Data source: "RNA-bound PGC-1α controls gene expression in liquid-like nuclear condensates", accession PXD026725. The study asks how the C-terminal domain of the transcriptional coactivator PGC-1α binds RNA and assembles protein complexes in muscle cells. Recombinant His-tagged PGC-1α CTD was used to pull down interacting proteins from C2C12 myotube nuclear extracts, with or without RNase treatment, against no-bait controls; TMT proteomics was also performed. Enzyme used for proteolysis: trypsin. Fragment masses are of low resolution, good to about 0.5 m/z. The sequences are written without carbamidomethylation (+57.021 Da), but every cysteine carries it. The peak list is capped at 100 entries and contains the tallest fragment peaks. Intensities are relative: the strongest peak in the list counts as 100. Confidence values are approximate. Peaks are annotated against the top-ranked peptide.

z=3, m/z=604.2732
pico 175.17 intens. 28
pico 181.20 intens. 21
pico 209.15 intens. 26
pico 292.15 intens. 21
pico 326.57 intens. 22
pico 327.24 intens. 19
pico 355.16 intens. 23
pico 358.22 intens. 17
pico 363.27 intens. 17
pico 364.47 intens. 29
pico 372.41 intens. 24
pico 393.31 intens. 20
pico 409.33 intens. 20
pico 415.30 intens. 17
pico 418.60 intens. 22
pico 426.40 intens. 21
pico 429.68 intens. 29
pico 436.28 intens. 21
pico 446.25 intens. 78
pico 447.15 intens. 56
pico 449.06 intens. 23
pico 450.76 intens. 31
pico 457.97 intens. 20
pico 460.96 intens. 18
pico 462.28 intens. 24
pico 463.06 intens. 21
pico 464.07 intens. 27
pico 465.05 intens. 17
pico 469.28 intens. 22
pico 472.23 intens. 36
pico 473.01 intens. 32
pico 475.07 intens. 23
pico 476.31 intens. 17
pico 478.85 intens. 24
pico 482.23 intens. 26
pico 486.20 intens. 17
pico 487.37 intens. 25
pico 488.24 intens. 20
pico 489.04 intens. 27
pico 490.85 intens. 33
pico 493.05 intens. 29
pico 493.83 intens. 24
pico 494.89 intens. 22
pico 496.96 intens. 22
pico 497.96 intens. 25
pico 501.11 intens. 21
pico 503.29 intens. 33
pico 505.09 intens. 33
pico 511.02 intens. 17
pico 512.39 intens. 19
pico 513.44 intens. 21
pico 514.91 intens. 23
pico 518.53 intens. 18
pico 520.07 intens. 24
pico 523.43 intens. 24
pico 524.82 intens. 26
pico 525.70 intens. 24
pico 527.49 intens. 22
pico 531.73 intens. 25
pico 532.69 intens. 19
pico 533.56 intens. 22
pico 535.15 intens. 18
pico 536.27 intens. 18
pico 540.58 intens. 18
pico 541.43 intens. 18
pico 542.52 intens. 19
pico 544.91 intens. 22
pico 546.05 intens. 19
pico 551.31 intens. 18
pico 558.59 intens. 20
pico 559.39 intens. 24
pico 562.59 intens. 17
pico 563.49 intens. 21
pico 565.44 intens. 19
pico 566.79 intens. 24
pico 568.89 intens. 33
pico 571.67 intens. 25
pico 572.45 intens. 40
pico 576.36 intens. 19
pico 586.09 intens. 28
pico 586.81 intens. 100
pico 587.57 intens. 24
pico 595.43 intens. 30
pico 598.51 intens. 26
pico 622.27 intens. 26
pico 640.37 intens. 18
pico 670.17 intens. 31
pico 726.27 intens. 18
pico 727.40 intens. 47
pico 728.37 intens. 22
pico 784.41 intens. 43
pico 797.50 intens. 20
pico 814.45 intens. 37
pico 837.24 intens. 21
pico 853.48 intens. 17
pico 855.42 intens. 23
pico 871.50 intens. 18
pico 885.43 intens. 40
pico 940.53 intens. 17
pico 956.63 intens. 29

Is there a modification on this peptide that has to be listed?
Negative.

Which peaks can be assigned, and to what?
175.17 is y1, 446.25 is y4, 670.17 is y6, 727.40 is y7, 784.41 is y8, 871.50 is y9, 436.28 is y9(2+), 595.43 is y13(2+), 622.27 is b5, 853.48 is b8, 940.53 is b9, 728.37 is y7 M+1

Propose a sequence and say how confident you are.
NRTYSSSGSSGGSHPSSR
P(correct): 99%

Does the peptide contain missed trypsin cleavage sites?
The sequence shows 1: after R2.

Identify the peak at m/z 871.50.
The peak at m/z 871.50 is y9: the last 9 residues (SGGSHPSSR), charge 1+.

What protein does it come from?
Abl interactor 2 (Abi2, P62484), residues 232 to 249.

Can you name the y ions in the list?
y1, y4, y6, y7, y8, y9 and y13.